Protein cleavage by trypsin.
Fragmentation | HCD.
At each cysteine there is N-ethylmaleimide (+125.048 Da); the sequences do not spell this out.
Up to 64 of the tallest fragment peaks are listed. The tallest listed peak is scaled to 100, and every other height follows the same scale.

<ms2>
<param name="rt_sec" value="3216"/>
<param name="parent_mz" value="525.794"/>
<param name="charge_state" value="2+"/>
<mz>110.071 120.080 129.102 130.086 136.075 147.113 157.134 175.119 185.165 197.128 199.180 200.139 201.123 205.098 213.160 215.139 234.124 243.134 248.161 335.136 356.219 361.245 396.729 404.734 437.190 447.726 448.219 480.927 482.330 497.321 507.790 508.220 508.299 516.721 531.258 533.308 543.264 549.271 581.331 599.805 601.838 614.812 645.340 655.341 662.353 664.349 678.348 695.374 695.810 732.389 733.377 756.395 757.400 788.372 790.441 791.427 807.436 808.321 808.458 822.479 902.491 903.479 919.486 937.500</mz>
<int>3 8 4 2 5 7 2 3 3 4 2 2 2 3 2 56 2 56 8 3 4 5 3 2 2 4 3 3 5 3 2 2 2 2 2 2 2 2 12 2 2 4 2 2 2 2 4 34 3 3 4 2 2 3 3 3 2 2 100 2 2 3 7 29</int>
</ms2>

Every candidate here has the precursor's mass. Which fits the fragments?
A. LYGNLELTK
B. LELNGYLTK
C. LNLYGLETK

Option B, LELNGYLTK. Count the b and y ions that match: 5 for A, 10 for B and 3 for C.

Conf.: 99%
Assignments:
- y1, 147.113
- y2, 248.161
- y3, 361.245
- y5, 581.331
- y6, 695.374
- y7, 808.458
- y7^2, 404.734
- y8, 937.500
- b2, 243.134
- b3, 356.219
- y1-H2O, 129.102
- y1-NH3, 130.086
- y6-NH3, 678.348
- y7-H2O, 790.441
- y7-NH3, 791.427
- y8-H2O, 919.486
- a2, 215.139
- NGY internal, 335.136
- LNGY internal, 448.219
- imm. Y, 136.075